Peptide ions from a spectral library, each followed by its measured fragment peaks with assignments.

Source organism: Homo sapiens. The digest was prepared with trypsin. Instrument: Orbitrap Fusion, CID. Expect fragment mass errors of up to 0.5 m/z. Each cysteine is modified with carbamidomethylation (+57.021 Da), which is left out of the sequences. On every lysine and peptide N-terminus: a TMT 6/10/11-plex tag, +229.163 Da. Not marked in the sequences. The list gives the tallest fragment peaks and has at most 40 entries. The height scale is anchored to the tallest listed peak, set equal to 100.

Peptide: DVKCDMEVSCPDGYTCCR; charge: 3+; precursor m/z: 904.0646
538.88 100 b5^2+
596.17 7 y4
604.48 12 b6^2+
654.81 15
668.89 73 b7^2+
704.34 10
718.11 22
718.71 24 b8^2+
752.78 11 b9-H2O^2+ or y12^2+
753.42 7
761.82 30 b9^2+
787.14 8
796.46 12
816.21 87 y6
817.28 20 y6 M+1
818.94 12
827.77 28
832.79 21 b10-H2O^2+
841.55 22
842.23 16 b10^2+
867.73 12
871.61 9
872.41 6
873.72 17
882.41 13
885.93 15
918.28 6
947.85 86 b12^2+
976.31 8 b13^2+
1028.10 47 y8
1029.14 19 y8 M+1
1183.38 21 y17^2+
1188.33 20 y9
1240.89 6
1275.26 24 y10
1277.16 77
1336.49 7 b7
1374.44 11 y11
1634.63 23 y13
1635.59 11 y13 M+1
Probability: 0.99